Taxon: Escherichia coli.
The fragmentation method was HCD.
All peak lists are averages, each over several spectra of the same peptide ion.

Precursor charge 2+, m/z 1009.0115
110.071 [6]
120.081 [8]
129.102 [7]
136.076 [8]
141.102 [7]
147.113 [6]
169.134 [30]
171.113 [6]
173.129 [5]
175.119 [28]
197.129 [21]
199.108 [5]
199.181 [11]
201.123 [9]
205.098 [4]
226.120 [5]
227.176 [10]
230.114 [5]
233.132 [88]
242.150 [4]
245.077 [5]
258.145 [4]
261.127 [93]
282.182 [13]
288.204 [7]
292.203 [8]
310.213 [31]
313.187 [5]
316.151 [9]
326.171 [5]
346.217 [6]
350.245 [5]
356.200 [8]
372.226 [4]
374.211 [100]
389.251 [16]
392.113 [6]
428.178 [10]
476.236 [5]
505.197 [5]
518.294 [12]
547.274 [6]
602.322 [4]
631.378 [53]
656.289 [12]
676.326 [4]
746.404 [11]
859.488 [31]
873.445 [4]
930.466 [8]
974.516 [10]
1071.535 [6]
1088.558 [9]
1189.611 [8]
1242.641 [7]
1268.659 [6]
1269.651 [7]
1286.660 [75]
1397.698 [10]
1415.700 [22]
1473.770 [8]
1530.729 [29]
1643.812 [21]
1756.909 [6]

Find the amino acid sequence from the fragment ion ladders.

Given a precursor m/z of 1009.0115 and a charge of 2+, the neutral mass equals 2016.008 Da.

From the C-terminus, the y series, with water plus one proton (19.018) as its origin:
y1 175.119: +156.101 = R
y2 288.204: +113.085 = L/I
y3 389.251: +101.047 = T
y4 518.294: +129.043 = E
y5 631.378: +113.084 = L/I
y6 746.404: +115.026 = D
y7 859.488: +113.084 = L/I
y8 974.516: +115.028 = D
y9 1088.558: +114.042 = N
y10 1189.611: +101.053 = T
y11 1286.660: +97.049 = P
y12 1415.700: +129.040 = E
y13 1530.729: +115.029 = D
y14 1643.812: +113.083 = L/I
y15 1756.909: +113.097 = L/I
MH+ - last y ion: 260.11 = possibly L/I + M(+15.99), or P + Y (order not shown)

Start at 1.007 (a proton) and follow the b series from the N-terminus:
b2 261.127: +260.120 = possibly L/I + M(+15.99), or P + Y (order not shown)
b3 374.211: +113.084 = L/I
b5 602.322: +228.111 = possibly D + L/I, or E + V, or M + P (order not shown)

The steps fix <gap 260.120>LLDEPTNDLDLETLR, where a mass stands for residues that they leave open. Each L may be isoleucine.

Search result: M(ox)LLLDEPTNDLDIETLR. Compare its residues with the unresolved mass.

260.120: M(ox)L, 260.119 by calculation
The peptide's calculated mass is 2016.009 Da.

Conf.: 99%
Annotation: 374.211 b3 | 261.127 b2 | 233.132 a2 | 1286.660 y11 | 631.378 y5 | 859.488 y7 | 310.213 b3-CH4SO | 1530.729 y13 | 175.119 y1 | 1415.700 y12 | 197.129 b2-CH4SO | 1643.812 y14 | 389.251 y3 | 656.289 int. PTNDLD | 518.294 y4 | 746.404 y6 | 199.181 int. LL-CO | 227.176 int. LL | 974.516 y8 | 428.178 int. PTND | 1397.698 y12-H2O | 1088.558 y9 | 356.200 b3-H2O | 1189.611 y10 | 288.204 y2 | 1269.651 y11-H2O M+1 | 1756.909 y15 | 1071.535 y9-NH3 | 1268.659 y11-H2O | 346.217 a3 | 171.113 int. PT-CO | 199.108 int. PT | 245.077 int. DE | 602.322 b5 | 372.226 y3-NH3